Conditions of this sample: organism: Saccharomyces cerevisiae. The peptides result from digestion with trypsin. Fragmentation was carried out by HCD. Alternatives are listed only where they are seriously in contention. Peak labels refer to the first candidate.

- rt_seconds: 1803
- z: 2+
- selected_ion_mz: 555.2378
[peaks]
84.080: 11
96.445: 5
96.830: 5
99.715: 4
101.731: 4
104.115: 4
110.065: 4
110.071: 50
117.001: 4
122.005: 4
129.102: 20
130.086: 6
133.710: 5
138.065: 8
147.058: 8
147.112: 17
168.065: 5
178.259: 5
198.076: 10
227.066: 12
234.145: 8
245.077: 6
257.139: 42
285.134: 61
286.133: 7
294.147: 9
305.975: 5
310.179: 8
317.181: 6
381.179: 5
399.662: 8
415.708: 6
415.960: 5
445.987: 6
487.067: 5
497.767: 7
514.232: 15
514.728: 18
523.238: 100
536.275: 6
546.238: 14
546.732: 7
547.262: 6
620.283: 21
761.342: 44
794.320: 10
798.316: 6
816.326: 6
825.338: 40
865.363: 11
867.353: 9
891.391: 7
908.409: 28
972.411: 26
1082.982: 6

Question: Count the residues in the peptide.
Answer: Peptide length = 9 residues.

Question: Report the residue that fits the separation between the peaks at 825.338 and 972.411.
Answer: The interval measures 147.073 and matches phenylalanine (F), residue mass 147.068.

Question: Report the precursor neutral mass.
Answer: Computed: 1108.461 Da. Method: (m/z − 1.00728) × 2.

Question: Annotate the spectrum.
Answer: 523.238 (p-64^2+), 285.134 (b2), 110.071 (Imm-H), 761.342 (y7-64), 257.139 (a2), 825.338 (y7), 908.409 (y8-64), 972.411 (y8), 129.102 (y1-18), 147.112 (y1), 84.080 (Imm-K-17), 294.147 (y2), 399.662 (b7-18^2+), 130.086 (y1-17), 798.316 (b7-18), 816.326 (b7), 317.181 (y3-64), 381.179 (y3)

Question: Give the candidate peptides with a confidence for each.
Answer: HFSENNSM[Oxidation]K [very high]

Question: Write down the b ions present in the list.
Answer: b2 and b7.

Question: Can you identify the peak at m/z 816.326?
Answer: It is b7 at m/z 816.326: the first 7 residues (HFSENNS), charge 1+.